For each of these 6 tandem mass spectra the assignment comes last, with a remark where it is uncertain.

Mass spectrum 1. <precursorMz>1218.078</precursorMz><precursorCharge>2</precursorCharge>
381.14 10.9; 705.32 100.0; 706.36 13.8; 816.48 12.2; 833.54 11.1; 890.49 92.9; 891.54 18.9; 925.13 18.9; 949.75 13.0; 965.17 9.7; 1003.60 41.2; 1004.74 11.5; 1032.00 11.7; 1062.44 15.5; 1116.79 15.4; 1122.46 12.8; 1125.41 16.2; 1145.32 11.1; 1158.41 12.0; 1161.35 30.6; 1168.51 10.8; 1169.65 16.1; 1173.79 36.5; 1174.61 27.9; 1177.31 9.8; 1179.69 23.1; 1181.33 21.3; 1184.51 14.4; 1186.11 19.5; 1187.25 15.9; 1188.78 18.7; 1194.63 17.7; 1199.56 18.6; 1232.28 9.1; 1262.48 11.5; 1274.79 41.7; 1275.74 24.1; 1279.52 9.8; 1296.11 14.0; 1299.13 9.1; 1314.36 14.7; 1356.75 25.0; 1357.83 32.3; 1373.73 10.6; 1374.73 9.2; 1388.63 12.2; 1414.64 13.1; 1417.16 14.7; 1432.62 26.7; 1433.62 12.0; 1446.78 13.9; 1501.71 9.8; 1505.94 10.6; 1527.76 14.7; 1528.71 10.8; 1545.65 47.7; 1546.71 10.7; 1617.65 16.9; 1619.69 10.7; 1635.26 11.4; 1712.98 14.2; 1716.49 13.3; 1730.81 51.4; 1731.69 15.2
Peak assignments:
381.14	y3 +SFK
705.32	y6 +PQV
833.54	y7 +Q
890.49	y8 +G
1003.60	y9 +L
1116.79	y10 +L
1173.79	y11 +G
1274.79	y12 +T
1373.73	y13 +V
1617.65	y15 +DE
1032.00	y20^2
1062.44	b11
1161.35	b12 +V
1262.48	b13 +T
1432.62	b15 +GL
1545.65	b16 +L
1730.81	b18 +GQ
816.48	y7-17
1356.75	y13-17
1414.64	b15-18
1527.76	b16-18
706.36	y6 M+1
891.54	y8 M+1
1004.74	y9 M+1
1174.61	y11 M+1
1275.74	y12 M+1
1374.73	y13 M+1
1433.62	b15 M+1
1528.71	b16-18 M+1
1546.71	b16 M+1
1731.69	b18 M+1
Assignment: AVSDGDGESDEVTGLLGQPQVSFK
Conf.: probable, 90%
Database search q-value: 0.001
Source protein: Carboxypeptidase (KP509_18G008000, A0A8T2SRQ9)
Protein positions: 47-70
Observed mass: 2434.141 Da
Cleavage: one end was not made by the enzyme
Order taken from the database: A1-D4, G5-S9, D10-E11, P19-V21, S22-K24

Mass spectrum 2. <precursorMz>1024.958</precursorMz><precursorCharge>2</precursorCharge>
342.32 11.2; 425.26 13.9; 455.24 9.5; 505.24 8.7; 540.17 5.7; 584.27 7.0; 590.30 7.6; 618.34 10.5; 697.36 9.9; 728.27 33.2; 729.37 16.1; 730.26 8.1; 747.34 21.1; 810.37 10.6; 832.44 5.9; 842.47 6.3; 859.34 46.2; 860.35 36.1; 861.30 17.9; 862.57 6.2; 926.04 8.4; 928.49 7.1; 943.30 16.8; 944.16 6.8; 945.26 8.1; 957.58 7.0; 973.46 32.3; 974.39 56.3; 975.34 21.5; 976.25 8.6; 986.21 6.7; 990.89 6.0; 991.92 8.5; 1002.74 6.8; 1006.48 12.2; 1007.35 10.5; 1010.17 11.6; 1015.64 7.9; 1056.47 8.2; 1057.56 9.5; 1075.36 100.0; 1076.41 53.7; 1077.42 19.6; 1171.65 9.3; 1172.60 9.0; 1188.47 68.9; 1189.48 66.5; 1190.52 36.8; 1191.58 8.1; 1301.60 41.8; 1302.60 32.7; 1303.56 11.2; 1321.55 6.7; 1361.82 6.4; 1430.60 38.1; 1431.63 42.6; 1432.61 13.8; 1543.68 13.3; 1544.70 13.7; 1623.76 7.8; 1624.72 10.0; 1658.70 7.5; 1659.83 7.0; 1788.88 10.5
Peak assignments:
425.26	y3 +SYR
540.17	y4 +D
728.27	y6 +GM
859.34	y7 +M
974.39	y8 +D
1075.36	y9 +T
1188.47	y10 +L
1301.60	y11 +L
1430.60	y12 +E
1543.68	y13 +I
1658.70	y14 +D
505.24	b4
618.34	b5 +I
747.34	b6 +E
973.46	b8 +LL
1623.76	b14
842.47	b7-18
1056.47	b9-18
590.30	a5
832.44	a7
1015.64	parent-18^2
975.34	y8 M+1
1076.41	y9 M+1
1302.60	y11 M+1
1431.63	y12 M+1
1544.70	y13 M+1
1659.83	y14 M+1
Assignment: YPEDIELLTDMGMDSYR selected as M+1
Conf.: confident, 99%
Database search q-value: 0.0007
Observed mass: 2047.901 Da (M+1 peak)
Order taken from the database: Y1-E3, G12-M13, S15-R17

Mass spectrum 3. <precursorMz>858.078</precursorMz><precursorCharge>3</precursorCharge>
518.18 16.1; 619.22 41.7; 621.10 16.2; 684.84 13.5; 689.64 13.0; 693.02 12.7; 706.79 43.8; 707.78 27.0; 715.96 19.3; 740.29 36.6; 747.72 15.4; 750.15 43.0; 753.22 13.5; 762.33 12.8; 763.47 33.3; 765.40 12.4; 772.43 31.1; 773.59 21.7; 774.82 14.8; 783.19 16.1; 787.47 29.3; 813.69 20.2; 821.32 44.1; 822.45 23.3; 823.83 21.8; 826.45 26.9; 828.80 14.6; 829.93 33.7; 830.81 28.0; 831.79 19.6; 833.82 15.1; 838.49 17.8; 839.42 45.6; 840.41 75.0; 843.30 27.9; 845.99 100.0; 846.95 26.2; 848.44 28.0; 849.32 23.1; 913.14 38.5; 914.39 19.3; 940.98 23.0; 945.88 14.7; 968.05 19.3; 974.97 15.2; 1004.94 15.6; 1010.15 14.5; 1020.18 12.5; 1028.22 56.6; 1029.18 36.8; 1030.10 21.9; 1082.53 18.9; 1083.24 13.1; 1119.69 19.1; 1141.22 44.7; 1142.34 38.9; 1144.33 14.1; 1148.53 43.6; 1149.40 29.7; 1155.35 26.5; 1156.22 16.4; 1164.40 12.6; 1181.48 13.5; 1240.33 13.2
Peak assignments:
518.18	y4
619.22	y5 +T
750.15	y6 +M
913.14	y7 +Y
1028.22	y8 +D
1141.22	y9 +I
1240.33	y10 +V
684.84	y11^2 +Q
848.44	y14^2 +PET
940.98	y16^2 +GK
1004.94	y17^2 +Q
1148.53	y20^2 +GTE
715.96	b13^2
772.43	b14^2 +I
829.93	b15^2 +D
1155.35	b20^2
706.79	b13-18^2
1029.18	y8 M+1
1142.34	y9 M+1
Assignment: QFGTEQGKPETQVIDYMTQQSR selected as M+1
Conf.: confident, 99%
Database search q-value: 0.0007
Source protein: Acyl-coenzyme A oxidase (KP509_03G028100, A0A8T2V624)
Protein positions: 311-332
Observed mass: 2571.212 Da (M+1 peak)
Order taken from the database: Q1-F2, G3-E5, G7-K8, P9-T11, S21-R22

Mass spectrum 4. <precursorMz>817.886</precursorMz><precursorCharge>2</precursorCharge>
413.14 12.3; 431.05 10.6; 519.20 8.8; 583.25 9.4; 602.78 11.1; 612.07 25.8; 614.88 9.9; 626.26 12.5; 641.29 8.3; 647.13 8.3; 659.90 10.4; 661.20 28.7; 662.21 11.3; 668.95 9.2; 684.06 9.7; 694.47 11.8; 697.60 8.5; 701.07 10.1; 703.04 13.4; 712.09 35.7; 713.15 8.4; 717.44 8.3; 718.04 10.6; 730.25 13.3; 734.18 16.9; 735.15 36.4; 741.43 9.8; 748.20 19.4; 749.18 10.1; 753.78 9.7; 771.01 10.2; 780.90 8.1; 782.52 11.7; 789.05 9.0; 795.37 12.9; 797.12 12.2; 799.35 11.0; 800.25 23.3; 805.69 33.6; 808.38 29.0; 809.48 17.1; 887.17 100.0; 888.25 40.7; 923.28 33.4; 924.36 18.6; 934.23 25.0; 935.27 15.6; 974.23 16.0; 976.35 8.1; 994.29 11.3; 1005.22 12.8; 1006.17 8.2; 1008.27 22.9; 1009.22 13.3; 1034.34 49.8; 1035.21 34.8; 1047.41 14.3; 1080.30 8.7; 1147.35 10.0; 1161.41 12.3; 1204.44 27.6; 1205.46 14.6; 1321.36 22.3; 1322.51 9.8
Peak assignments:
661.20	y6
887.17	y8 +PE
1034.34	y9 +F
1147.35	y10 +L
1321.36	y12 +SS
748.20	b7
974.23	b9 +PE
730.25	b7-18
662.21	y6 M+1
749.18	b7 M+1
888.25	y8 M+1
1035.21	y9 M+1
1322.51	y12 M+1
Assignment: PSESSLFPEPGSSWK
Conf.: likely, 65%
Observed mass: 1633.757 Da

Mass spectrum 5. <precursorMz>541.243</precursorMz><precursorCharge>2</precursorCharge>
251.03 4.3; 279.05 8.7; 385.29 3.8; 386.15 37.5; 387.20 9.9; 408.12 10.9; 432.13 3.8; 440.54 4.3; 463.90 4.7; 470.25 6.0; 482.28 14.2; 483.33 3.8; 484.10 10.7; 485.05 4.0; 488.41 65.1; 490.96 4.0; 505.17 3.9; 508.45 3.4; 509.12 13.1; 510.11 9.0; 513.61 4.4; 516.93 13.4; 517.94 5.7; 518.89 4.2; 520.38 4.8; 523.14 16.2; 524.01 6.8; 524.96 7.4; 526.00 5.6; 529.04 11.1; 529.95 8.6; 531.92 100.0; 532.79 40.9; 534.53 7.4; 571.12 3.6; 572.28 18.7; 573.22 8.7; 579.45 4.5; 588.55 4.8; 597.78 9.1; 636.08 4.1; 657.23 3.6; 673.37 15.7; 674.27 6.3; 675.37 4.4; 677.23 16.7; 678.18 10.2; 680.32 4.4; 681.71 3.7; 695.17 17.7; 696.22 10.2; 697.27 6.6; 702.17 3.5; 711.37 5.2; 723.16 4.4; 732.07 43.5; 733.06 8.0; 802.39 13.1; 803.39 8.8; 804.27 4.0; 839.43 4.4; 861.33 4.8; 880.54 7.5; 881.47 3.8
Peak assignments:
386.15	y3 +PNR
572.28	y4 +W
673.37	y5 +T
802.39	y6 +E
279.05	b2 +DY
408.12	b3 +E
509.12	b4 +T
695.17	b5 +W
677.23	b5-18
251.03	a2
531.92	parent-18^2
387.20	y3 M+1
573.22	y4 M+1
674.27	y5 M+1
696.22	b5 M+1
803.39	y6 M+1
Assignment: DYETWPNR selected as M+1
Conf.: confident, 99%
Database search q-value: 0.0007
Observed mass: 1080.471 Da (M+1 peak)
Order taken from the database: D1-Y2, P6-R8

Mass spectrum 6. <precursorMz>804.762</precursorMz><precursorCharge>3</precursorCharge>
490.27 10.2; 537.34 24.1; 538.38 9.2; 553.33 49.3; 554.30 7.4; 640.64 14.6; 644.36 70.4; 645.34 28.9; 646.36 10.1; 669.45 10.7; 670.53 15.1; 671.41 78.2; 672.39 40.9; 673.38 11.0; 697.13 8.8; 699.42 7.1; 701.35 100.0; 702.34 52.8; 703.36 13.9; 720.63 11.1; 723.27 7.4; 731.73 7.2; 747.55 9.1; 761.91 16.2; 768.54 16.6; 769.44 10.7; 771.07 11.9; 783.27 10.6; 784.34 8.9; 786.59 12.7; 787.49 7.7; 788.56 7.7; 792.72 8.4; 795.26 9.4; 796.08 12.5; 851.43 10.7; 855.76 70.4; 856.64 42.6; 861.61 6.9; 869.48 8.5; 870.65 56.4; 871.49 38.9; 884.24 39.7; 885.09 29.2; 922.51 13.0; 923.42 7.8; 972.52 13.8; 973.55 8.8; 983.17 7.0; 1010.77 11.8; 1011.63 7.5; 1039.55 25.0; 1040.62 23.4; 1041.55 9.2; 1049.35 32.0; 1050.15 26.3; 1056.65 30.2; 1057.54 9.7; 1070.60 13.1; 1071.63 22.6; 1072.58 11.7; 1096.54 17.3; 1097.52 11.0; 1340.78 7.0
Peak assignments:
490.27	y4
644.36	y6 +PG
701.35	y7 +G
871.49	y9 +AV
972.52	y10 +T
1071.63	y11 +V
870.65	y19^2
1049.35	y22^2 +PFI
671.41	b6
768.54	b7 +P
670.53	b14^2
855.76	b18^2
884.24	b19^2 +G
1010.77	b22^2 +PGV
861.61	y19-18^2
645.34	y6 M+1
672.39	b6 M+1
702.34	y7 M+1
769.44	b7 M+1
973.55	y10 M+1
1072.58	y11 M+1
Assignment: AELPFIPGSEAAGVVTAVGPGVTDR selected as M+2
Conf.: probable, 90%
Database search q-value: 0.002
Source protein: Probable quinone oxidoreductase (KP509_16G055800, A0A8T2T4R8)
Protein positions: 100-124
Observed mass: 2411.264 Da (M+2 peak)
Order taken from the database: A1-L3, P4-I6, G8-V14, A17-V18, P20-G21, T23-R25

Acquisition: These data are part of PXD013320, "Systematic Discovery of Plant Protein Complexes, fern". Source species: Ceratopteris richardii. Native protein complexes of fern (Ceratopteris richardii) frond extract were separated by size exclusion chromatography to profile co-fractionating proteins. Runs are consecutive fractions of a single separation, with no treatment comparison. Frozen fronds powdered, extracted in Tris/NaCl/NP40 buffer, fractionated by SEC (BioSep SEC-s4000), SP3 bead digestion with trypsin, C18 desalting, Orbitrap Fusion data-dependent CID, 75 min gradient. Digestion enzyme: trypsin. The peptides were measured on Orbitrap Fusion. Low-resolution MS/MS; allow 0.5 m/z on fragment masses.